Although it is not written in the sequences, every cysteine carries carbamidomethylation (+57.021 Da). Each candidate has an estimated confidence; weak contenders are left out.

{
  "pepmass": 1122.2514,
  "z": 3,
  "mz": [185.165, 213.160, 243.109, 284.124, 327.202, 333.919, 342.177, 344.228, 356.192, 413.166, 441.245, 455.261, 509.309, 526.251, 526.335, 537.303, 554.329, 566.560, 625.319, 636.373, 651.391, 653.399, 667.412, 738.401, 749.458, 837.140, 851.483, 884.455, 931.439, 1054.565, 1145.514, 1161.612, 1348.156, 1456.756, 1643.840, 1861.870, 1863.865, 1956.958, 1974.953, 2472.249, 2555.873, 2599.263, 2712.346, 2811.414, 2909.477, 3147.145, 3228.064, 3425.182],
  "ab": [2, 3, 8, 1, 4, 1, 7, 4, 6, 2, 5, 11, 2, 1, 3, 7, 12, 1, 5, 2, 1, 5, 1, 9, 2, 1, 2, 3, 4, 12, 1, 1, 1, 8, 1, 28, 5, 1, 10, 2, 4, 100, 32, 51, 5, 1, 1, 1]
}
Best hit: VLNQVVLPGEELVLPDHEDVDGLGGAGEQPLR, probability 90%
Formula: C147H238N40O50 | Precursor mass error: +0.4 ppm | Explained intensity: 86% | Backbone bonds with an ion: 10 of 31 | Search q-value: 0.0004 | Protein match: Exosome complex component RRP40 (Exosc3, Q7TQK4) | Residues: 23-54 | Precursor neutral mass: 3363.732 Da | Order not shown by the fragments: V1-L2, P8-V13, P15-D21, G22-L23, G24-R32
Identified fragments: 185.17 a2 | 213.16 b2 | 243.11 internal-NQ | 284.12 internal-PGE | 327.20 b3 | 342.18 internal-NQV | 356.19 internal-LNQ | 413.17 internal-PGEE | 441.25 internal-NQVV | 455.26 b4 | 526.25 internal-PGEEL | 526.34 a5 | 537.30 b5-NH3 | 554.33 b5 | 625.32 internal-PGEELV | 636.37 b6-NH3 | 653.40 b6 | 749.46 b7-NH3 | 884.46 y9 | 931.44 y18(2+) | 1054.57 y11 | 1161.61 b11-NH3 | 1348.16 y26-NH3(2+) | 1861.87 y18 | 1974.95 y19 | 2599.26 y25 | 2712.35 y26 | 2811.41 y27

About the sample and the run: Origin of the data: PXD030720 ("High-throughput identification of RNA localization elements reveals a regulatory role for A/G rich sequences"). The sample comes from Mus musculus. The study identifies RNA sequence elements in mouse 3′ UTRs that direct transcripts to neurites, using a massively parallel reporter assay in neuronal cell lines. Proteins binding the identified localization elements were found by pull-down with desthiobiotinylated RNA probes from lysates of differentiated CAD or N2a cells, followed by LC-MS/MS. Sample details: material: RNA pull-down eluate from differentiated neuronal cell lysate; extract: desthiobiotinylated RNA affinity purification. The protease here was trypsin. Analysis was carried out on Q Exactive HF. The software merged each recognised isotope cluster into one peak at charge 1.